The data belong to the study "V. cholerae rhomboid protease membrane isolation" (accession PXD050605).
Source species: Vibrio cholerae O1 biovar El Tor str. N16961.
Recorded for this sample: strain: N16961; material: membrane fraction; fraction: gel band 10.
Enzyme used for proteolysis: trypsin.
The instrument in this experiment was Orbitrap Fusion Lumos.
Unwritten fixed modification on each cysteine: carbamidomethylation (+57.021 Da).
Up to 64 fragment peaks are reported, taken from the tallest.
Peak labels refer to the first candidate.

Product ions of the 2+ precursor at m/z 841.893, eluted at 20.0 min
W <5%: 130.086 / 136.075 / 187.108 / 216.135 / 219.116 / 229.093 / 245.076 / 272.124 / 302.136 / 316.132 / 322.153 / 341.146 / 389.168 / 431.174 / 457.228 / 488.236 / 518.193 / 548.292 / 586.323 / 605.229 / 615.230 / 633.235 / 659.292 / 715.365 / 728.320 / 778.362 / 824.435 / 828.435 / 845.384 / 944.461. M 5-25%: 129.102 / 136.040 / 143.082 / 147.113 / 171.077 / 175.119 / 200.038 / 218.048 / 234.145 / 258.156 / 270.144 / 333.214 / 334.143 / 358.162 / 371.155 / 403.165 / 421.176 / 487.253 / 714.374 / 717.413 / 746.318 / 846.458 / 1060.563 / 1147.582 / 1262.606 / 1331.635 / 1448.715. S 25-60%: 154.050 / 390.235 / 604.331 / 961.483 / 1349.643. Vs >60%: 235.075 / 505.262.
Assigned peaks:
y1 +K: 147.113
y2 +S: 234.145
y3 +V: 333.214
y4 +G: 390.235
y5 +D: 505.262
y6 +V: 604.331
y7 +I: 717.413
y8 +E: 846.458
y9 +D: 961.483
y10 +V: 1060.563
y11 +S: 1147.582
y12 +D: 1262.606
y13 +S: 1349.643
y14 +V: 1448.715
b2 +SM(ox): 235.075
b3 +V: 334.143
b4 +S: 421.176
y1-H2O: 129.102
y1-NH3: 130.086
y2-H2O: 216.135
y5-H2O: 487.253
y5-NH3: 488.236
y6-H2O: 586.323
y9-NH3: 944.461
y13-H2O: 1331.635
b2-CH4SO: 171.077
b3-CH4SO: 270.144
b3-H2O: 316.132
b4-H2O: 403.165
b5-H2O: 518.193
b6-H2O: 605.229
internal VS: 187.108
internal DE: 245.076
internal VDG: 272.124
internal VSD: 302.136
internal DEI: 358.162
internal VSDS: 389.168
internal SVDE: 431.174
internal VDEI: 457.228
Interpretation: SM(ox)VSDSVDEIVDGVSK (99%)
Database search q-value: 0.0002
Protein match: Methyl-accepting chemotaxis protein (VC_A0923, Q9KL26)
Residues: 64-79
Observed mass: 1681.771 Da